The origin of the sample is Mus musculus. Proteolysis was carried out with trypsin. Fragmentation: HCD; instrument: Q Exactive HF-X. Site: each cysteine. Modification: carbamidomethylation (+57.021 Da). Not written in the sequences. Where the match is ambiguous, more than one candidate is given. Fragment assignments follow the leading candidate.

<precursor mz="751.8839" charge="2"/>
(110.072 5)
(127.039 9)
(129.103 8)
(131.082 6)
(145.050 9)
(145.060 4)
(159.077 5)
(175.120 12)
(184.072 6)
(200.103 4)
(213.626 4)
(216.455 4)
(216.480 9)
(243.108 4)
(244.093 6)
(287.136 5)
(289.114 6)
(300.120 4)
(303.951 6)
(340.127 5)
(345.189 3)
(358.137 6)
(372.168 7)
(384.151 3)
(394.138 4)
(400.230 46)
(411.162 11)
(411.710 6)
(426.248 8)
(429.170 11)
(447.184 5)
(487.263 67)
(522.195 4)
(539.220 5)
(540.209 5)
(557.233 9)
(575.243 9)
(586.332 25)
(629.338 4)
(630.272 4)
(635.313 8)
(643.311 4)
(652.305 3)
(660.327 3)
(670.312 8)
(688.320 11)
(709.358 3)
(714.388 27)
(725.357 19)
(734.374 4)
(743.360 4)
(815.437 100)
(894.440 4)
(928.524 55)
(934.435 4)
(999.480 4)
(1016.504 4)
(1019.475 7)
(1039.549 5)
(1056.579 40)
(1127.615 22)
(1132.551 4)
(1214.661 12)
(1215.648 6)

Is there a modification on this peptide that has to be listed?
None to report.

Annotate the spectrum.
175.120 = y1 | 400.230 = y3 | 487.263 = y4 | 586.332 = y5 | 714.388 = y6 | 815.437 = y7 | 928.524 = y8 | 1056.579 = y9 | 1127.615 = y10 | 1214.661 = y11 | 145.060 = b2 | 289.114 = b4 | 447.184 = b6 | 575.243 = b7 | 688.320 = b8 | 1016.504 = b11 | 1039.549 = y9-NH3 | 184.072 = b3-H2O | 358.137 = b5-H2O | 429.170 = b6-H2O | 557.233 = b7-H2O | 670.312 = b8-H2O | 999.480 = b11-NH3 | 660.327 = a8 | 743.360 = p-NH3^2 | 131.082 = internal SA-CO | 159.077 = internal SA | 200.103 = internal AQ | 287.136 = internal SAQ

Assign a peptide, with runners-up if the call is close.
GSGSSAQITQVSPQR [confident, 99%]